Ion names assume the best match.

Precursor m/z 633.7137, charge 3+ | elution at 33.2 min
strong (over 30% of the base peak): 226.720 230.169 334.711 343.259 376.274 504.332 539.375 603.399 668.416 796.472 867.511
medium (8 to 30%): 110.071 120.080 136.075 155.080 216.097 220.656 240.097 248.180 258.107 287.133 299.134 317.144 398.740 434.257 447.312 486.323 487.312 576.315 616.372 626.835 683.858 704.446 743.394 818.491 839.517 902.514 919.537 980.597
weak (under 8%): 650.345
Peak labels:
y1	376.274
y2	504.332
y3	603.399
y4	704.446
y5	818.491
y6	919.537
b1	343.259
b3	539.375
b4	668.416
b5	796.472
b6	867.511
b7	980.597
y2-H2O	486.323
y2-NH3	487.312
y6-NH3	902.514
a6	839.517
int TN	216.097
int EQ-H2O	240.097
int EQ	258.107
int TNT-H2O	299.134
int TNT	317.144
whole tag	230.169
Candidates, best first:
1) [TMT6plex]-LPVEQAITNTVQK[TMT6plex]	confident, 99%
Modified residues: a TMT 6/10/11-plex tag on the N-terminus and a TMT 6/10/11-plex tag on K13
Molecular formula: C79[13C]8H149N19[15N]2O25
Explained intensity: 68%
Observed mass: 1898.119 Da
Residues whose order the peaks leave open: P2-V3

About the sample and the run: Sample organism: Arabidopsis thaliana. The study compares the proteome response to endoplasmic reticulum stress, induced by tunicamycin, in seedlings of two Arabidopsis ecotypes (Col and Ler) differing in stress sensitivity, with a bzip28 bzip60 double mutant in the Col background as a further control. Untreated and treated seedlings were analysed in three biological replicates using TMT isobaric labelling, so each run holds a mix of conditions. The sample: material: whole seedlings. enzyme=trypsin. The instrument was Q Exactive, and the fragmentation method was HCD.